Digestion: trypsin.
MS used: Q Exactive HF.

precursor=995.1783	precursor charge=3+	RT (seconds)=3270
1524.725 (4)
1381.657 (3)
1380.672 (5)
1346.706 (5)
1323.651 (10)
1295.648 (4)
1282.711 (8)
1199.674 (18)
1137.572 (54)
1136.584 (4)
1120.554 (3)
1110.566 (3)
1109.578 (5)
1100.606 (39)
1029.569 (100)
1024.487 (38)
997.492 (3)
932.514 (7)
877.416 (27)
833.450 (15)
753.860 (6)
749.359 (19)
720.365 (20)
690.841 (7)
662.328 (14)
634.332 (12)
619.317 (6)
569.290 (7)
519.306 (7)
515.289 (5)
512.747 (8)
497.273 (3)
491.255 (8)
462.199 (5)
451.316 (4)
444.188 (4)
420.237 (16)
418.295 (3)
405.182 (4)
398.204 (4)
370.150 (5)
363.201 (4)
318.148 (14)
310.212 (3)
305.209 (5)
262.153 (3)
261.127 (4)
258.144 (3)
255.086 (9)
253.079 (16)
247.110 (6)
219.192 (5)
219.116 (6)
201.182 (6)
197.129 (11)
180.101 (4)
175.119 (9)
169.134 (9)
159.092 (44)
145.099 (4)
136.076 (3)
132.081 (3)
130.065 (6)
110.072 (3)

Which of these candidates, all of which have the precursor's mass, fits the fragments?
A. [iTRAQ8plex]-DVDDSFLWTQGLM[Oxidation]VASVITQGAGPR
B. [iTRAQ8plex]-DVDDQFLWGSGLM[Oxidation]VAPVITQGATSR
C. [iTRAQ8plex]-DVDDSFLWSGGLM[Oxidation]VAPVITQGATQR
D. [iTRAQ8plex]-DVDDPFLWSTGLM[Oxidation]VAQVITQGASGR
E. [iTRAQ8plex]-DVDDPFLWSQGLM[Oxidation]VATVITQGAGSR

B, sequence [iTRAQ8plex]-DVDDQFLWGSGLM[Oxidation]VAPVITQGATSR.

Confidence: 99%
What each peak is: y1 = 175.119, y2 = 262.153, y3 = 363.201, y5 = 491.255, y6 = 619.317, y7 = 720.365, y8 = 833.450, y9 = 932.514, y10 = 1029.569, y10²⁺ = 515.289, y11 = 1100.606, y12 = 1199.674, y13 = 1346.706, b1 = 420.237, b2 = 519.306, b3 = 634.332, b4 = 749.359, b5 = 877.416, b6 = 1024.487, b7 = 1137.572, b8 = 1323.651, b9 = 1380.672, b11 = 1524.725, y13-CH4SO = 1282.711, y21-NH3²⁺ = 1109.578, b7-NH3 = 1120.554, a8 = 1295.648, internal-PV-CO = 169.134, internal-PV = 197.129, internal-M[Oxidation]V-CO = 219.116, internal-M[Oxidation]V = 247.110, internal-SGL = 258.144, internal-LM[Oxidation] = 261.127, internal-PVI = 310.212, internal-GLM[Oxidation] = 318.148, internal-SGLM[Oxidation] = 405.182, imm W = 159.092